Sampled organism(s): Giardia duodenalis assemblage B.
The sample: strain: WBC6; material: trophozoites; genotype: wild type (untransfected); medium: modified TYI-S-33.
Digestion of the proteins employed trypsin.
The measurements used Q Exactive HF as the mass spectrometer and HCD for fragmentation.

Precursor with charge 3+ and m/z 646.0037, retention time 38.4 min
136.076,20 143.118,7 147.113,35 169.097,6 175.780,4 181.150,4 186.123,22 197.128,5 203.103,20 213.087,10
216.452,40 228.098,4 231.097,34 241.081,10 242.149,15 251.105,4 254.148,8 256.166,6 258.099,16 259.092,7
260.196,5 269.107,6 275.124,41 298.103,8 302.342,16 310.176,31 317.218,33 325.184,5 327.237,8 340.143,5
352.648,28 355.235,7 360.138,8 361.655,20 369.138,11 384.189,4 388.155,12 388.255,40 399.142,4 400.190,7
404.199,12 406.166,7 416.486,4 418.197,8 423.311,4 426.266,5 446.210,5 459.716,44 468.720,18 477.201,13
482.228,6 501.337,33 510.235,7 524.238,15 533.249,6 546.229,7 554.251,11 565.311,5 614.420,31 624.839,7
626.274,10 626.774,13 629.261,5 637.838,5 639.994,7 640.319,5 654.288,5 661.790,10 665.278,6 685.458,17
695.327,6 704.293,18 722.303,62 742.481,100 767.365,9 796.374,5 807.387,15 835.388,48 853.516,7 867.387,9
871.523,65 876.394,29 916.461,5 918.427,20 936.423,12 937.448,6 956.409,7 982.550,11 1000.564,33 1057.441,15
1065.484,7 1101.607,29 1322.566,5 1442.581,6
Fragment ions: y1 147.11 | internal-TE-CO 203.10 | internal-TE-H2O 213.09 | internal-TE 231.10 | internal-EE-H2O 241.08 | internal-GAL 242.15 | internal-EE 259.09 | y2 260.20 | internal-HM 269.11 | b2 275.12 | y3 317.22 | internal-HMA 340.14 | b7-H2O^2 352.65 | internal-GALL 355.24 | internal-TEE 360.14 | b7^2 361.66 | b3-H2O 388.16 | y4 388.26 | b3 406.17 | b8^2 418.20 | b9-H2O^2 459.72 | b9^2 468.72 | b4 477.20 | y5 501.34 | b10-H2O^2 524.24 | b10^2 533.25 | b5-H2O 546.23 | y6 614.42 | b12^2 626.27 | b12^2 isotope 626.77 | prec-H2O^3 639.99 | prec-NH3^3 640.32 | b13^2 661.79 | b6 665.28 | y7 685.46 | b7-H2O 704.29 | b7 722.30 | y8 742.48 | a8 807.39 | b8 835.39 | y9-H2O 853.52 | y9 871.52 | b9-H2O 918.43 | b9 936.42 | y10-H2O 982.55 | y10 1000.56 | b10 1065.48 | y11 1101.61 | b13 1322.57
Peptide: HHMASTGLTEEGALLAGIK (prob. 0.99)
Modifications: none; Chemical formula: C83H138N24O27S; Calculated monoisotopic mass: 1934.9884 Da; Precursor mass error: +0.5 ppm; Explained intensity: 71%; Backbone bonds with an ion: 16 of 18; Precursor neutral mass: 1934.989 Da; Order not shown by the fragments: S5-T6